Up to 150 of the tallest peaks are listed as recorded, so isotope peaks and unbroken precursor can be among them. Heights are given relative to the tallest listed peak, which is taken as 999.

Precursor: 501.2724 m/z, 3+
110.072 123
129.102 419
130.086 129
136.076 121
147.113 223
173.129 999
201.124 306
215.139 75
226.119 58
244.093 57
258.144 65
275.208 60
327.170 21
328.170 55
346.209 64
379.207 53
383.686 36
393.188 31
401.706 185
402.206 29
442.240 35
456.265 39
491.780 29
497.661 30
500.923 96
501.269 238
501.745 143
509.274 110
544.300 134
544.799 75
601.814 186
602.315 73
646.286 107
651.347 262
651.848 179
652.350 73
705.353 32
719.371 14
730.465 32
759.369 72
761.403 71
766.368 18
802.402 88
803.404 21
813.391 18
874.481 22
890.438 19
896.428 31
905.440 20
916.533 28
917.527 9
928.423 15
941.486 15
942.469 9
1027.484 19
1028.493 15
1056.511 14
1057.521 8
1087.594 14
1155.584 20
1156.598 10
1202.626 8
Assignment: SLVDGNGEKPVMKK - 0.99
Measured neutral mass: 1500.795 Da
Residues whose order the peaks leave open: S1-L2, G5-N6, G7-E8, K9-M12
Fragment ions: [(173.129, "a2"), (129.102, "y1-H2O"), (201.124, "b2"), (651.347, "y12^2+"), (147.113, "y1"), (601.814, "y11^2+"), (651.848, "y12^2+ iso1"), (544.300, "y10^2+"), (130.086, "y1-NH3"), (544.799, "y10^2+ iso1"), (602.315, "y11^2+ iso1"), (652.350, "y12^2+ iso2"), (258.144, "EK internal"), (275.208, "y2"), (328.170, "PVM internal"), (456.265, "KPVM internal"), (730.465, "y6"), (916.533, "y8"), (1087.594, "y10"), (1202.626, "y11")]

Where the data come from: The sample was sourced from Mus musculus. Experimental condition: material: nuclear extract; extract: GFP-trap immunoprecipitate. Digestion was done with trypsin. How were the spectra acquired? On Q Exactive HF-X, using HCD.